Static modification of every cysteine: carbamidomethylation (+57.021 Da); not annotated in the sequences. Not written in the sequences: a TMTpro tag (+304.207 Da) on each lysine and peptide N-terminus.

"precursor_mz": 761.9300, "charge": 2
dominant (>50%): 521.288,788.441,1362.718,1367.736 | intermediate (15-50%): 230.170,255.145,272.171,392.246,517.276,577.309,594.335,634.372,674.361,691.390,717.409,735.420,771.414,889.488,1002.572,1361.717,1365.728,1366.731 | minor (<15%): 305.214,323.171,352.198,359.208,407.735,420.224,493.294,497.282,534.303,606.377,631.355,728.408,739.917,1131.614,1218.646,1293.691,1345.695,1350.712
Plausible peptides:
1. SEITPPPPQPR, probability 99%
Elemental formula: C62[13C]7H112N16[15N]2O20
Error: -1.4 ppm
Matched intensity: 62%
Bond coverage: 8 of 10
Protein: Dihydrolipoamide acetyltransferase component of pyruvate dehydrogenase complex (Dbt, F7EMY8)
Stretches of unproven order: P8-Q9, P10-R11
Ions assigned: {"788.441": "y7", "521.288": "b2", "735.420": "b4", "634.372": "b3", "771.414": "y7-NH3", "691.390": "y6", "577.309": "y5-NH3", "392.246": "b1", "889.488": "y8", "1002.572": "y9", "717.409": "b4-H2O", "272.171": "y2", "255.145": "y2-NH3", "594.335": "y5", "517.276": "int PPPPQ", "674.361": "y6-NH3", "606.377": "a3", "323.171": "int PPQ", "493.294": "a2", "1131.614": "y10", "305.214": "whole tag", "420.224": "int PPPQ", "497.282": "y4"}

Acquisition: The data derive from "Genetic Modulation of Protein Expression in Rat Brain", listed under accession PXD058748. The biological material was derived from Rattus norvegicus. The sample: material: whole brain. Proteolytic enzyme: trypsin. Data were collected with HCD fragmentation on Orbitrap Fusion.